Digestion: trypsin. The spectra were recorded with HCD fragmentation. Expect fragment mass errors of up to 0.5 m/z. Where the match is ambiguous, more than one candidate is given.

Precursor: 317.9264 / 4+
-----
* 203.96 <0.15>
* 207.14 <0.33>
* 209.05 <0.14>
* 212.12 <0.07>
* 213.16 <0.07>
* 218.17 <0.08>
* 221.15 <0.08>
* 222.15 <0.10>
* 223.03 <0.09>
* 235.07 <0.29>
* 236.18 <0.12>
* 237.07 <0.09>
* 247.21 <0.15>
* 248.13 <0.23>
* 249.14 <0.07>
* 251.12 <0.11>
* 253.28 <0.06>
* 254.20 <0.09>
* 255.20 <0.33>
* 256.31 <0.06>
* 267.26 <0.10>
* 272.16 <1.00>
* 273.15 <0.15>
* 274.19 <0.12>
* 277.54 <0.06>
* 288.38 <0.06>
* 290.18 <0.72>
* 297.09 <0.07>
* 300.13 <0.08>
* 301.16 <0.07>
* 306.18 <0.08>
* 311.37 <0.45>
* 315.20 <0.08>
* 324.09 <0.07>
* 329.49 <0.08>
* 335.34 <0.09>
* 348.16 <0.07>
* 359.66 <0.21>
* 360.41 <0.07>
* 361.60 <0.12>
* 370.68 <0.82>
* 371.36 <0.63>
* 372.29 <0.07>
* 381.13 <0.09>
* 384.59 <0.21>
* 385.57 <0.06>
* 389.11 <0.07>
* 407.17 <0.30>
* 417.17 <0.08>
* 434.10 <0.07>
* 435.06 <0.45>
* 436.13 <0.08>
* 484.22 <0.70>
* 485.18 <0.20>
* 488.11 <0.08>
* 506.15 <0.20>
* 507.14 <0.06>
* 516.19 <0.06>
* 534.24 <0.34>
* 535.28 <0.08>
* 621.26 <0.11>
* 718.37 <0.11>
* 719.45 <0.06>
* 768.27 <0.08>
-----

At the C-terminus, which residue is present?
Arginine, written R.

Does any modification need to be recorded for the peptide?
No modification to report.

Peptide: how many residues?
Length: 11 residues.

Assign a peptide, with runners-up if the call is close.
QGEHVPHLVPR (confidence 99%)

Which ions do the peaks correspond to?
272.16 -> y2; 371.36 -> y3; 484.22 -> y4; 621.26 -> y5; 311.37 -> y5^2+; 718.37 -> y6; 359.66 -> y6^2+; 381.13 -> y10^3+; 315.20 -> b3; 254.20 -> y2-H2O; 297.09 -> b3-H2O; 434.10 -> b4-H2O; 267.26 -> b5-H2O^2+; 372.29 -> y3 13C; 485.18 -> y4 13C; 719.45 -> y6 13C